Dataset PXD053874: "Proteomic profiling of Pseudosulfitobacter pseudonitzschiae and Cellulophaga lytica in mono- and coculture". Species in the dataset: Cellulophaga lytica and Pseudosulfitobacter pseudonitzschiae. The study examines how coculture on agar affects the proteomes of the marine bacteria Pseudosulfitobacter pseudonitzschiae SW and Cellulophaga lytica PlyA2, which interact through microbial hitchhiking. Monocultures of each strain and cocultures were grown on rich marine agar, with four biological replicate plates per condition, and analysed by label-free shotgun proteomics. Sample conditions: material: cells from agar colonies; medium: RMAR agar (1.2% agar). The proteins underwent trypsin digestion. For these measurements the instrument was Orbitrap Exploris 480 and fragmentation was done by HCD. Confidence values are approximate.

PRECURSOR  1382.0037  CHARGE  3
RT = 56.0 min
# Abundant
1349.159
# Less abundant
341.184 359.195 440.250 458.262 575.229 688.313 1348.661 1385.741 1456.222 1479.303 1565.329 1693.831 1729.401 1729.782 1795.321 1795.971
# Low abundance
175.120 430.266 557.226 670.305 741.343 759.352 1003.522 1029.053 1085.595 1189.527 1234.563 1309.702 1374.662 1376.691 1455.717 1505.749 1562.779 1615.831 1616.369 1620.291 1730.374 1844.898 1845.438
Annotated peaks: 175.120 [y_1 +R], 1348.661 [y_24^2+], 1455.717 [y_26^2+ +TI], 575.229 [b_6], 688.313 [b_7 +I], 759.352 [b_8 +A], 1234.563 [b_12], 1376.691 [y_11-18], 557.226 [b_6-18], 670.305 [b_7-18], 741.343 [b_8-18], 1349.159 [y_24^2+ isotope], 1456.222 [y_26^2+ isotope]
Proposed peptide: ASDTAEIAFDNVTIPAANLMGEEGKGFSYIMQHFALER (60%)
Observed mass: 4142.989 Da
Further peaks fit a co-eluting peptide: VTGTVVDDETGDPLEYATLILESVKDPSVVTGGITNQQGK [z=3] - 359.195 [b_4], 458.262 [b_5], 1003.522 [y_10], 1189.527 [b_12], 1385.741 [y_14]